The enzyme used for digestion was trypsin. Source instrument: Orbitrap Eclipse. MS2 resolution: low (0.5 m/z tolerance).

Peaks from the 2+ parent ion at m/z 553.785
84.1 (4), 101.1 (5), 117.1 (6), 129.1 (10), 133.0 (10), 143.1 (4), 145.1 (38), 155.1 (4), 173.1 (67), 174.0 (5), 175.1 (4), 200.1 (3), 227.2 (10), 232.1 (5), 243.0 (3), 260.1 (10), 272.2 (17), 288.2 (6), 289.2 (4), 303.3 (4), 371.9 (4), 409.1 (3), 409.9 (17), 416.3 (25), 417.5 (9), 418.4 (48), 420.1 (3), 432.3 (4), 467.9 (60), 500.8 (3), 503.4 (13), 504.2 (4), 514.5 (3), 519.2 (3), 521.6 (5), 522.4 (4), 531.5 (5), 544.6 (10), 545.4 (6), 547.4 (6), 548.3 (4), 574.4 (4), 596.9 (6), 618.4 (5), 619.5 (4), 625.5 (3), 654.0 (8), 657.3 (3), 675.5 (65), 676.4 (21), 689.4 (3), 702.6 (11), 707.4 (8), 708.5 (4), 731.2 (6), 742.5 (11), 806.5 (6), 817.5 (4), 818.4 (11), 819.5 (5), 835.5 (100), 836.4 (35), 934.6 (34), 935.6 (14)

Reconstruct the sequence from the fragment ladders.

At charge 2+, a precursor m/z of 553.785 gives a neutral mass of 1105.555 Da.

The y series is read from the C-terminus and starts from water plus a proton (19.018):
y2 303.3: +284.3 = a gap (could be F + H, or H + M(+15.99), or K/Q + R, in either order)
y3 416.3: +113.0 = L/I
y4 531.5: +115.2 = D
y5 618.4: +86.9 = S
y6 675.5: +57.1 = G
y7 835.5: +160.0 = C(+57.02)
y8 934.6: +99.1 = V
The last y ion falls 172.0 short of MH+, which corresponds to a gap (could be A + T, or D + G, in either order)

b series, reading in from the N-terminus, initial value a proton (1.007):
b2 173.1: +172.1 = a gap (could be A + T, or D + G, in either order)
b3 272.2: +99.1 = V
b4 432.3: +160.1 = C(+57.02)

What the steps support is [172.1]VC[Carbamidomethyl]GSDL[284.3]; they leave the rest open. L stands for leucine or isoleucine, which have the same mass.

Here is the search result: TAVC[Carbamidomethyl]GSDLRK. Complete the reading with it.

172.1 Da is TA, whose residues add up to 172.085.
284.3 Da is RK, whose residues add up to 284.196.
The peptide's calculated mass is 1105.555 Da.

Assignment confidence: 99%
Explained peaks:
303.3 y2
416.3 y3
531.5 y4
618.4 y5
675.5 y6
835.5 y7
418.4 y7++
934.6 y8
467.9 y8++
503.4 y9++
173.1 b2
272.2 b3
432.3 b4
129.1 y1-H2O
657.3 y6-H2O
817.5 y7-H2O
818.4 y7-NH3
155.1 b2-H2O
145.1 a2
544.6 precursor-H2O++
417.5 y3 isotope
676.4 y6 isotope
819.5 y7-NH3 isotope
836.4 y7 isotope
935.6 y8 isotope